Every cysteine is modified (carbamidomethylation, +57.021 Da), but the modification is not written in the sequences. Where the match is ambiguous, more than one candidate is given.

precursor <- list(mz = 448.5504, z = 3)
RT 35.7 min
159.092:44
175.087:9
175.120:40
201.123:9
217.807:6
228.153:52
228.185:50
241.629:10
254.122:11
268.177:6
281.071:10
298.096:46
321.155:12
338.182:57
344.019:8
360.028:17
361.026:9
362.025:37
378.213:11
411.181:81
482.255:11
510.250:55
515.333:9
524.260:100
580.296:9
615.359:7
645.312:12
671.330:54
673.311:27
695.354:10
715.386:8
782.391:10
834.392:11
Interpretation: CHLVYFWYR
Match confidence: 99%
Mods: only the fixed ones; Error: +0.9 ppm; Matched intensity: 65%; Source protein: NTR domain-containing protein (A0A3Q2H1I2); Position in protein: 135-143; Species: Equus caballus; Neutral mass: 1342.629 Da
Peak assignments: 159.092 W immonium; 175.120 y1; 254.122 y3-NH3^2; 298.096 b2; 321.155 y2-NH3; 338.182 y2; 411.181 b3; 482.255 a4; 510.250 b4; 524.260 y3; 671.330 y4; 673.311 b5; 834.392 y5

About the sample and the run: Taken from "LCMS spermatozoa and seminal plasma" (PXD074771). Species of origin: Equus caballus. Sample conditions: material: spermatozoa (semen pellet). The digestion used trypsin. MS2 spectra: HCD, acquired on Q Exactive HF.